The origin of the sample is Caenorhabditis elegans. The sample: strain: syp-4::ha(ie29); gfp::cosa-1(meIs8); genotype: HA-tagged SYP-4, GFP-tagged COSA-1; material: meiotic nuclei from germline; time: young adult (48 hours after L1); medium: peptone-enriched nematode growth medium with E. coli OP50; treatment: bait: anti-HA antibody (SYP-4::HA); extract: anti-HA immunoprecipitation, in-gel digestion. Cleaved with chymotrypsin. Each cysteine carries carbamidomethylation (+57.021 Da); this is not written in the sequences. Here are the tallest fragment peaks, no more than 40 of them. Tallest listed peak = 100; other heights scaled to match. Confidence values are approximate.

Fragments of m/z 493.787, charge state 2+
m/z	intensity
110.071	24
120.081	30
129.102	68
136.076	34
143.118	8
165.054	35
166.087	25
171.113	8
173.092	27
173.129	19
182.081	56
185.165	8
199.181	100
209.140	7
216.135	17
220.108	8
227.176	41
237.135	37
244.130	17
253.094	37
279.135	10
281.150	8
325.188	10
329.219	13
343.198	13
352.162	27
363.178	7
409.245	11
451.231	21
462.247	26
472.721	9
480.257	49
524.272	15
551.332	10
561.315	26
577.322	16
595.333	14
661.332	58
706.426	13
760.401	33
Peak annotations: y1 +Y 182.08, y2 +V 281.15, y3 +K 409.25, y4 +D 524.27, y5 +H 661.33, y6 +V 760.40, b2 +LI 227.18, b6 706.43, a2 199.18, internal-DKV 343.20, internal-VHD 352.16, internal-VHDK 480.26, immonium H 110.07, immonium Y 136.08
Proposed peptide: LIVHDKVY, 99%
PTMs: none; Chemical formula: C47H75N11O12; Matched intensity: 49%; From protein: Putative aldehyde dehydrogenase family 7 member A1 homolog (alh-9, P46562); Taxon: Caenorhabditis elegans; Specificity: one end was not made by the enzyme